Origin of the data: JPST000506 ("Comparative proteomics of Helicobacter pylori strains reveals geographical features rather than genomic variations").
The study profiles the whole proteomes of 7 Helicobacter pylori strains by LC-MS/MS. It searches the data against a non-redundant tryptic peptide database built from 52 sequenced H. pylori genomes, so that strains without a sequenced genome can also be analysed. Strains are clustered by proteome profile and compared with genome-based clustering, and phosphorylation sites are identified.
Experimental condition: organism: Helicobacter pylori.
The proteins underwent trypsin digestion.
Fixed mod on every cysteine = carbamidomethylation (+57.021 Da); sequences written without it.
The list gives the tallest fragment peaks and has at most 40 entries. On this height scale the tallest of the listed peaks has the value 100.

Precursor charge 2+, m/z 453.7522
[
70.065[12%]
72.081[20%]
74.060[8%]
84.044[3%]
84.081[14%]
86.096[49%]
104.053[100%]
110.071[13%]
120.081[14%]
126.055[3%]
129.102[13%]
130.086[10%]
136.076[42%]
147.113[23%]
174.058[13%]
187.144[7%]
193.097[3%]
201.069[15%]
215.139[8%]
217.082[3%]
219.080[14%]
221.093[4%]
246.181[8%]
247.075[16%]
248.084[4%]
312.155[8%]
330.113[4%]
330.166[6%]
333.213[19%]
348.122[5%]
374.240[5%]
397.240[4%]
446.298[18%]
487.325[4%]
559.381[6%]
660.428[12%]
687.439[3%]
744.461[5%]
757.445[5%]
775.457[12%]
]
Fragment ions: y1 +K (147.11), y2 +V (246.18), y3 +S (333.21), y4 +L (446.30), y5 +I (559.38), y6 +T (660.43), y7 +D (775.46), b2 +MD (247.08), b3 +T (348.12), y1-H2O (129.10), y1-NH3 (130.09), y4-NH3^2+ (215.14), y7-H2O (757.45), b3-H2O (330.11), a2 (219.08), int. DT (217.08), int. DTI-H2O (312.16), int. DTI (330.17), immonium V (72.08), immonium T (74.06), immonium K-NH3 (84.08), immonium L/I (86.10), immonium M (104.05)
Leading candidate: MDTILSVK [0.99]
PTMs: none
Elemental formula: C39H71N9O13S
Calculated monoisotopic mass: 905.4892 Da
Matched intensity: 71%
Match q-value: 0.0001
Measured neutral mass: 905.490 Da
Order taken from the database: none